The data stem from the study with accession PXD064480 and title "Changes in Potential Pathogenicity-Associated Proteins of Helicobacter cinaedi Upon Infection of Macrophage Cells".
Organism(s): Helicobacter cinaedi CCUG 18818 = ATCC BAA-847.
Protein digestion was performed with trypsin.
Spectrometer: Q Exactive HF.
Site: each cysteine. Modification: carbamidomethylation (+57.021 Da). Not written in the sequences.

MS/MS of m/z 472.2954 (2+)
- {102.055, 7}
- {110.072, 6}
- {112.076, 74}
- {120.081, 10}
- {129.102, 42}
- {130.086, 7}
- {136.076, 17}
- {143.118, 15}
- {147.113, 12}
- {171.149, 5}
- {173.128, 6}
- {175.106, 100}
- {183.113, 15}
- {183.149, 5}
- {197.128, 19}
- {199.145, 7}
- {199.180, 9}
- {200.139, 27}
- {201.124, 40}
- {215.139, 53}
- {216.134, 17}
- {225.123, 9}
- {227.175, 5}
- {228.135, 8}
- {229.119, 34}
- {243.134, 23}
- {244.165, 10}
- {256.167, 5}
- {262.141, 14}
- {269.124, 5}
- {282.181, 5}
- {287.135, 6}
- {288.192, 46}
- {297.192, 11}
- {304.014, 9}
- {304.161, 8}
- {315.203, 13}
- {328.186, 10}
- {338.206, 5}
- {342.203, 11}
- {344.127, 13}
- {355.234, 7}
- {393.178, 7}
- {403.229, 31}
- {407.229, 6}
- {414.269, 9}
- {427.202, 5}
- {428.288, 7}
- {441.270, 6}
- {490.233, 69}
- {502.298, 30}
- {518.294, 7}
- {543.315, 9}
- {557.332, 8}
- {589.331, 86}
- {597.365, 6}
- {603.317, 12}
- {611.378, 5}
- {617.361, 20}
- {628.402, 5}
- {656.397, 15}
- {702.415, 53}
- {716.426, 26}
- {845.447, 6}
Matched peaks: [(129.10, "y1-H2O"), (130.09, "y1-NH3"), (147.11, "y1"), (589.33, "y5"), (702.42, "y6")]
Best hit: KIIDDVIK (confidence 90%)
Elemental formula: C43H78N10O13; Theoretical neutral mass: 942.5750 Da; Precursor mass error: +1.3 ppm; Intensity explained: 17%; Bonds covered: 3 of 7; Source protein: Uncharacterized protein (HCCG_02308, A0ABN0BDP6); Position in protein: 113-120; Protein's organism: Helicobacter cinaedi; Measured neutral mass: 942.576 Da; Order not fixed by the main ion series: K1-I2, D4-I7
Likely interfering peptide: VEILPMDK, 2+, precursor 472.76. Ions: b2 229.12, y2 262.14, b3 342.20, y3 393.18, y4 490.23, y5 603.32, y7 845.45